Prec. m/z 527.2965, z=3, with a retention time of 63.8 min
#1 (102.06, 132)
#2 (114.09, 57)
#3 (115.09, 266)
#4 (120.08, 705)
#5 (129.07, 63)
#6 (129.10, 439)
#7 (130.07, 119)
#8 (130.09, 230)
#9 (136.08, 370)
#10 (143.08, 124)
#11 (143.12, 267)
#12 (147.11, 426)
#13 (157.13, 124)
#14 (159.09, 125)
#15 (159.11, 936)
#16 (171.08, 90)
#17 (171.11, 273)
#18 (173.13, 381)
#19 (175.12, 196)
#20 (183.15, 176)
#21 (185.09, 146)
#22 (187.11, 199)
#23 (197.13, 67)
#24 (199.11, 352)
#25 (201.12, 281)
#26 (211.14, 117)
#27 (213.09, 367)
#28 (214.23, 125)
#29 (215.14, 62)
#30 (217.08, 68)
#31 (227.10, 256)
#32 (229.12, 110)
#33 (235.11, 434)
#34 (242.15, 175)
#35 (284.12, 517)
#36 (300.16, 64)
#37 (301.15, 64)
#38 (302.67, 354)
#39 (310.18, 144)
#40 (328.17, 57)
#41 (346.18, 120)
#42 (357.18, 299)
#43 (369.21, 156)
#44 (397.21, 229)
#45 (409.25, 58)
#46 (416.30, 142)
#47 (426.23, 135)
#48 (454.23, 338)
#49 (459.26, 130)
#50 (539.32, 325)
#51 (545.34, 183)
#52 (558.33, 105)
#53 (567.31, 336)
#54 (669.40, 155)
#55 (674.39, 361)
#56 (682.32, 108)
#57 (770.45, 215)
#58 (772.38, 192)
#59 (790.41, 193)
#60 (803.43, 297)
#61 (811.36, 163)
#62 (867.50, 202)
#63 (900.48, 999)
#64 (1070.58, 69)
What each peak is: 147.11 y1; 416.30 y3; 545.34 y4; 674.39 y5; 803.43 y6; 900.48 y7; 1070.58 y9; 211.14 b2; 397.21 b4; 567.31 b6; 129.10 y1-H2O; 130.09 y1-NH3; 183.15 a2; 369.21 a4; 539.32 a6; 242.15 int. AIG; 284.12 int. PDA; 300.16 int. DAI; 357.18 int. DAIG; 454.23 int. PDAIG; 102.06 E immonium
Candidate: LPDAIGIPEEELRK (0.99)
Modified residues: none; Precursor mass error: +3.8 ppm; Matched intensity: 40%; Backbone bonds with an ion: 10 of 13; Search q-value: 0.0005; Observed mass: 1578.868 Da

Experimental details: Methodological study of metaproteomics on mouse faeces, assessing sample preparation (with or without low speed centrifugation to remove debris) and data analysis strategies such as metagenome-derived versus single-organism databases and one- versus two-step searches. Metaproteome results are compared with metagenome taxonomy and function. Faecal microbial cells extracted in phosphate/Tween buffer, SDS lysis with bead beating, acetone/methanol precipitation, LysC/trypsin digestion, C18 StageTips; EASY-nLC 1200 with 20 cm C18 column, 113 min gradient, Q Exactive HF top-12 DDA with HCD. Recorded for this sample: organism: mouse gut metagenome; material: faeces. Protease used: trypsin. Which instrument and fragmentation? Q Exactive HF and HCD.